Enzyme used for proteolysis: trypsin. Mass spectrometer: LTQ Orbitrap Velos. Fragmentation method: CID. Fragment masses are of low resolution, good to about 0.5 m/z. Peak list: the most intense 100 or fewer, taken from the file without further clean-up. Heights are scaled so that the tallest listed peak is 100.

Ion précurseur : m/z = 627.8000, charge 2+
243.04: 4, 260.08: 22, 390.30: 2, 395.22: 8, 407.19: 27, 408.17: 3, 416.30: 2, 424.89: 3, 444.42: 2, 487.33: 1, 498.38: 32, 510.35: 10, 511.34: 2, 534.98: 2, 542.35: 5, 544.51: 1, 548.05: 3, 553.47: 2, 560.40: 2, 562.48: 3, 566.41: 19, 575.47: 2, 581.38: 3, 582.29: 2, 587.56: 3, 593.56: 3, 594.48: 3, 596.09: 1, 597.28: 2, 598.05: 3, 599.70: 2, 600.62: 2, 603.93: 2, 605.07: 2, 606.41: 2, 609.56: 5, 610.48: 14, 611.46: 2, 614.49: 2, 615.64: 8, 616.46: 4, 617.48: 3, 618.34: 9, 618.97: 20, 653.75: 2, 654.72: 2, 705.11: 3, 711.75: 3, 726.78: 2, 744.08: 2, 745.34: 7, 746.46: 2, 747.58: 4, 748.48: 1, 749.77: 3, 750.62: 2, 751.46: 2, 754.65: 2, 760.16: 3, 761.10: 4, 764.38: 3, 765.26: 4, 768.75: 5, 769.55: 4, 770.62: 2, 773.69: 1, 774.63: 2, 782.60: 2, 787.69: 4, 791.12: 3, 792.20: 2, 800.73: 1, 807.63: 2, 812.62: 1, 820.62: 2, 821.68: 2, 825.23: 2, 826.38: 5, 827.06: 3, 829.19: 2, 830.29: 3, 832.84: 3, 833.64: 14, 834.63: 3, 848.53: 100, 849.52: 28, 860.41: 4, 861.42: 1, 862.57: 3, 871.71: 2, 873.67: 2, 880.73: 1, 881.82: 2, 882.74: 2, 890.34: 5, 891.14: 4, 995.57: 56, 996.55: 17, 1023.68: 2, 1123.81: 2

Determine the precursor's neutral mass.
Using (m/z − 1.00728) × 2, the mass is 1253.585 Da.

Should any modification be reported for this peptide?
No, nothing to report.

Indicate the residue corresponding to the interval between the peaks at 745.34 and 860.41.
With a residue mass of 115.03, aspartate (D) matches the gap of 115.07.

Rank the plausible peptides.
  MQFPQIDYGR: secure

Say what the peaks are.
395.22: y3 | 510.35: y4 | 751.46: y6 | 848.53: y7 | 995.57: y8 | 498.38: y8^2 | 260.08: b2 | 407.19: b3 | 745.34: b6 | 860.41: b7 | 243.04: b2-17 | 618.97: parent-18^2 | 408.17: b3 iso1 | 511.34: y4 iso1 | 746.46: b6 iso1 | 849.52: y7 iso1 | 861.42: b7 iso1 | 996.55: y8 iso1

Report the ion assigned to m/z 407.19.
You are looking at b3 at m/z 407.19, which corresponds to the first 3 residues (MQF), charge 1+.

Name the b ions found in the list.
b2, b3, b6 and b7.

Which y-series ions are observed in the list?
y3, y4, y6, y7 and y8.